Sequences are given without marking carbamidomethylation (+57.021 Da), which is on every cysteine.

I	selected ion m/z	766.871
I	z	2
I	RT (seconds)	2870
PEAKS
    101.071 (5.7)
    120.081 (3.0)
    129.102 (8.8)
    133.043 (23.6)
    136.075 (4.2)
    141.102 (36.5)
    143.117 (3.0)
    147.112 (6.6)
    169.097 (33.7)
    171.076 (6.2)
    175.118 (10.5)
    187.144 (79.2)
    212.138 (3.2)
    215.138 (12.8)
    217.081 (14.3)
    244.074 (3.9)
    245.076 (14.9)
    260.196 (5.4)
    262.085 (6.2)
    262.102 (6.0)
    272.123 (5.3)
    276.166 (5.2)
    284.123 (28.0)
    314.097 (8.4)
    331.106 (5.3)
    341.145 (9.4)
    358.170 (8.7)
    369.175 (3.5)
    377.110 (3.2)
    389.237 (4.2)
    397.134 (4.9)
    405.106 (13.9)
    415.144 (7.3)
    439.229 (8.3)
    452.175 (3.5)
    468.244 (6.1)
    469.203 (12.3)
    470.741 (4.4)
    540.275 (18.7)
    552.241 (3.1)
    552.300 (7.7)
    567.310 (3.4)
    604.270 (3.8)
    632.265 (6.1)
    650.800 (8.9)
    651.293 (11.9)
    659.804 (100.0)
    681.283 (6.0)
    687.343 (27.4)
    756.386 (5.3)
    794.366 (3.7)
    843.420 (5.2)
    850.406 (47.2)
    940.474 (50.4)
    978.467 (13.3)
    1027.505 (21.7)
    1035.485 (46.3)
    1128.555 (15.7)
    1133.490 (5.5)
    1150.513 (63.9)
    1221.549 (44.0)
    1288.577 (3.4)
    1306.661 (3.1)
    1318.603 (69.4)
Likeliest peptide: TIPADGQYFTYTR
Match confidence: confident, 99%
Next best: -
Molecular formula: C70H101N17O22
Bond coverage: 11 of 12
Protein: Retinal dehydrogenase 1-like (LOC116289168, A0A6P8HH62)
Location: 131-143
Neutral mass: 1531.727 Da
Peak identities: imm. Q 101.071 | imm. F 120.081 | imm. Y 136.075 | PA-CO internal 141.102 | PA internal 169.097 | y1 175.118 | a2 187.144 | b2 215.138 | y2 276.166 | PAD internal 284.123 | PADG internal 341.145 | y3 439.229 | PADGQ internal 469.203 | y4 540.275 | PADGQY internal 632.265 | y11-H2O^2+ 650.800 | y11-NH3^2+ 651.293 | y11^2+ 659.804 | y5 687.343 | y6 850.406 | y7 978.467 | y8 1035.485 | y9-NH3 1133.490 | y9 1150.513 | y10 1221.549 | y11 1318.603

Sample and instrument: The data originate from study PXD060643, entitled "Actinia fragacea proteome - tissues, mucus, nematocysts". The sample analysed here came from Actinia fragacea. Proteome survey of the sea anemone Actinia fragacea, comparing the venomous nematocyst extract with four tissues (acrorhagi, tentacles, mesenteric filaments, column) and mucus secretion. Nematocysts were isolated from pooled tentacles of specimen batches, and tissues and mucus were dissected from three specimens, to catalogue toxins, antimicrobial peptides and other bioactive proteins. The sample: material: nematocysts; extract: SDT buffer protein extract, trypsin digest. Peptides were generated by digestion with trypsin. Measured on Q Exactive HF.